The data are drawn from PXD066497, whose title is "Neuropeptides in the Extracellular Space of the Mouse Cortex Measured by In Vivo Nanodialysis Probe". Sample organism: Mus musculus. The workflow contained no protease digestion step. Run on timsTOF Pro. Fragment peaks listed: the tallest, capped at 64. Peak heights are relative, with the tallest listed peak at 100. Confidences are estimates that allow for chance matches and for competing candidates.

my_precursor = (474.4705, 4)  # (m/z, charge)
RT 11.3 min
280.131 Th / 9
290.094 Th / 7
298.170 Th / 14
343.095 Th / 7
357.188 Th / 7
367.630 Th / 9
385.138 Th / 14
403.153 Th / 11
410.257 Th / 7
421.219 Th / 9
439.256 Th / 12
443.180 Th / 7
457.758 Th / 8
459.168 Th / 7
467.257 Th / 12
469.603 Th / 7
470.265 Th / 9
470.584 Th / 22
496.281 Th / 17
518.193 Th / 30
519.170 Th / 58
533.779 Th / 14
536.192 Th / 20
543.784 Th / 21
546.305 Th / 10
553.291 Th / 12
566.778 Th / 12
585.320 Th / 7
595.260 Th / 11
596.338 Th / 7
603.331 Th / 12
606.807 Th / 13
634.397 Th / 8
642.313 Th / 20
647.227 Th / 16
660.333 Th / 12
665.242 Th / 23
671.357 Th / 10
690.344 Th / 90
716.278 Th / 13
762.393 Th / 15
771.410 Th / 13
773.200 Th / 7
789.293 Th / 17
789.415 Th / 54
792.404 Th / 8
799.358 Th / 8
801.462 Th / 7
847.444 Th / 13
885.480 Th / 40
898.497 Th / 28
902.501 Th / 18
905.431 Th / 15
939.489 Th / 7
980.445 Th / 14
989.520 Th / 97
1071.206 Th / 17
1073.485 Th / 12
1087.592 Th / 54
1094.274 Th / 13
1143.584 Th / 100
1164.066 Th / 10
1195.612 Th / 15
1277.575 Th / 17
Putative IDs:
1. QEYDESGPSIVHRKCF (90%)
Mods: none
Theoretical neutral mass: 1893.8679 Da
Mass error: -7.9 ppm
Matched intensity: 39%
Cleavages seen: 7 of 15
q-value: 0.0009
Residues whose order the peaks leave open: Q1-D4, S6-P8, R13-F16
Peak annotations:
* 518.193 = b4-H2O
* 519.170 = b4-NH3
* 536.192 = b4
* 553.291 = y4
* 606.807 = y11-H2O++
* 647.227 = b5-H2O
* 665.242 = b5
* 690.344 = y5
* 789.415 = y6
* 885.480 = y7-NH3
* 902.501 = y7
* 989.520 = y8